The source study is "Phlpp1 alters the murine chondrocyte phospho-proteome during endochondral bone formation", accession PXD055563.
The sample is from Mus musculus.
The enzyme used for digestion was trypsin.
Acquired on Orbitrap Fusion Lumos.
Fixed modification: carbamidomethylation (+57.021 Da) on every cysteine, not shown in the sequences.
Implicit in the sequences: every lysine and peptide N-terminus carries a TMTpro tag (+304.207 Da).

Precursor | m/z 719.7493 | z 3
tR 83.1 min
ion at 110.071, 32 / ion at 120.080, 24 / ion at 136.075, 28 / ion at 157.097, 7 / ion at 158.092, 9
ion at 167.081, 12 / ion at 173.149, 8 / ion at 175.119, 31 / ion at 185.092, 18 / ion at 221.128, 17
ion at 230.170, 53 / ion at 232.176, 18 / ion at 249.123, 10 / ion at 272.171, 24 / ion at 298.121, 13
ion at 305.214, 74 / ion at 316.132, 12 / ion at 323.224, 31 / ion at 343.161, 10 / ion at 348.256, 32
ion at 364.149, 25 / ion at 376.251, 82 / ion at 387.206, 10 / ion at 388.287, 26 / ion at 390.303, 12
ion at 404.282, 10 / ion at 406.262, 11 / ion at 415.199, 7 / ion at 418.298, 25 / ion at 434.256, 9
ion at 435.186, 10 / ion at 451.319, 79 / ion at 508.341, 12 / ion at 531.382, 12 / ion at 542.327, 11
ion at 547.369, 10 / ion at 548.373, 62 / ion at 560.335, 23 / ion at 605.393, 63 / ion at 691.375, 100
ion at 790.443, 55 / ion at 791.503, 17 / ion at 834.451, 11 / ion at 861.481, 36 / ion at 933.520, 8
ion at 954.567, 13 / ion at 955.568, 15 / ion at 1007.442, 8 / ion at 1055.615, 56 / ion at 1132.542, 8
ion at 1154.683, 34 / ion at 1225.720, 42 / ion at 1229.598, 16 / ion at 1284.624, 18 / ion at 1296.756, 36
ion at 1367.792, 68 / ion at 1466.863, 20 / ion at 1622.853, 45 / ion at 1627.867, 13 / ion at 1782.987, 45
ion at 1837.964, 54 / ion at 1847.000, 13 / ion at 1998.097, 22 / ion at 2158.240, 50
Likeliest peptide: APSMVAAAVTYSKPR
Assignment confidence: very high
Chemical formula: C84[13C]14H163N21[15N]4O26S; Precursor error: -0.6 ppm; Matched intensity: 50%; Bond coverage: 12 of 14; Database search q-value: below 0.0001; Order not fixed by the main ion series: P2-S3, S12-K13
Assigned peaks: 136.075 = immonium Y; 157.097 = internal PS-CO; 158.092 = y1-NH3; 167.081 = internal PS-H2O; 175.119 = y1; 185.092 = internal PS; 272.171 = y2; 298.121 = internal PSM-H2O; 305.214 = intact tag; 316.132 = internal PSM; 348.256 = a1; 376.251 = b1; 415.199 = internal PSMV; 542.327 = b3-H2O; 560.335 = b3; 691.375 = b4; 790.443 = b5; 791.503 = y4; 834.451 = y13-NH3^2; 861.481 = b6; 954.567 = y5; 955.568 = y5 iso1; 1055.615 = y6; 1154.683 = y7; 1225.720 = y8; 1296.756 = y9; 1367.792 = y10; 1466.863 = y11